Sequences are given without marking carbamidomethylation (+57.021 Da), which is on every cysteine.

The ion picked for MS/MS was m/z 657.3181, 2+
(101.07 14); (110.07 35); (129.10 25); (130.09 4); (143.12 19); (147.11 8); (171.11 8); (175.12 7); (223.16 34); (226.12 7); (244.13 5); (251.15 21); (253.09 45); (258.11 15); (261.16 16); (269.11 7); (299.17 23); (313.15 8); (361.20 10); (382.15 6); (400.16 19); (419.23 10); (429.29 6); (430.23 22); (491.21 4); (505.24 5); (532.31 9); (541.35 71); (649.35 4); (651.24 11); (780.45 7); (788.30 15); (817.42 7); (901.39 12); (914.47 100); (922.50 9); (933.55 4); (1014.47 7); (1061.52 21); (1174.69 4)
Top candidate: DHFPAQLSGGER (90%)
Modifications: none | Molecular formula: C56H84N18O19 | Precursor error: +4.3 ppm | Matched intensity: 36% | Backbone bonds with an ion: 5 of 11 | Protein: ABC transporter ATP-binding protein (lolD, A0A0B7GVN0)
Assignments: imm. Q (101.07), imm. H (110.07), y1 (175.12), b2 (253.09), b3-H2O (382.15), b3 (400.16), y5 (505.24), y8 (817.42), y9 (914.47)

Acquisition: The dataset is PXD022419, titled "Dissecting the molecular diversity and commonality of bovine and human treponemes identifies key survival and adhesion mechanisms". Experimental condition: organism: Treponema phagedenis; material: cell pellet. Protein cleavage by trypsin. The mass spectrometer used for acquisition was Q Exactive.